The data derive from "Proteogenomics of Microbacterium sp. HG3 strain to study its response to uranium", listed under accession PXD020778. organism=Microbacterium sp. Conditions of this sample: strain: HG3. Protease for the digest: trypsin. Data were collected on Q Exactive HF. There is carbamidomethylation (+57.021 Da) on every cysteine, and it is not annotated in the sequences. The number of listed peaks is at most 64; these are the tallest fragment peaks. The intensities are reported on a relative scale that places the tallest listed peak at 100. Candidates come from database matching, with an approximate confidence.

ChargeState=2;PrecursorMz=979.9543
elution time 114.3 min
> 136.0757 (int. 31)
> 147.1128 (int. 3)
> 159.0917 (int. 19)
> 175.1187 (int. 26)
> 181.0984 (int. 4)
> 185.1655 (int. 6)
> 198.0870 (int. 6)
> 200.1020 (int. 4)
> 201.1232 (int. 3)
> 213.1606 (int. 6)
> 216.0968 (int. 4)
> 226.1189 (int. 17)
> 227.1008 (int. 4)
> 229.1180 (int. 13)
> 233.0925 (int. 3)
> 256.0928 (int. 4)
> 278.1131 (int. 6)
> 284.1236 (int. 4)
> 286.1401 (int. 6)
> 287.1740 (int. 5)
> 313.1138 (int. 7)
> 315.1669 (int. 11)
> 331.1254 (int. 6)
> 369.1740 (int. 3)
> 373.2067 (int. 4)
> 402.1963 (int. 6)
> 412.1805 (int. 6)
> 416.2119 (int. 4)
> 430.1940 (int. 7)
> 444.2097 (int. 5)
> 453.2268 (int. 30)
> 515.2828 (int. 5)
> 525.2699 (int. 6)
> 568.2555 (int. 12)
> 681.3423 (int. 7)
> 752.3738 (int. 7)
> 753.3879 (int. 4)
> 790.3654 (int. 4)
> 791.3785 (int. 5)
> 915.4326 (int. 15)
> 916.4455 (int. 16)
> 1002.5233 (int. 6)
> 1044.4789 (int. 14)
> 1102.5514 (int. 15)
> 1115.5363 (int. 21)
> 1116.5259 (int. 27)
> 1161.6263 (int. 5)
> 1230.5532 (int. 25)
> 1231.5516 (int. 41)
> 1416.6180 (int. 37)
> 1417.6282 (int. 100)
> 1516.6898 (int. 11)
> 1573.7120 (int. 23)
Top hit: LDGTGVWDAEYALDFMR
ID confidence: 0.99
Mods: none | Elemental formula: C88H127N21O28S | Monoisotopic mass: 1957.8880 Da | Intensity explained: 47% | Backbone bonds with an ion: 13 of 16 | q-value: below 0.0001 | Precursor neutral mass: 1957.894 Da
Annotation:
ion	m/z
immonium Y	136.0757
immonium W	159.0917
y1	175.1187
int(GTG-H2O)	198.0870
a2	201.1232
int(GTG)	216.0968
b2	229.1180
b3	286.1401
int(GTGV)	315.1669
int(DGTG)	331.1254
b4-H2O	369.1740
a5	416.2119
b5	444.2097
y3	453.2268
b6-H2O	525.2699
y4	568.2555
y5	681.3423
y6	752.3738
b9	915.4326
b10	1044.4789
y9	1115.5363
y10	1230.5532
y11	1416.6180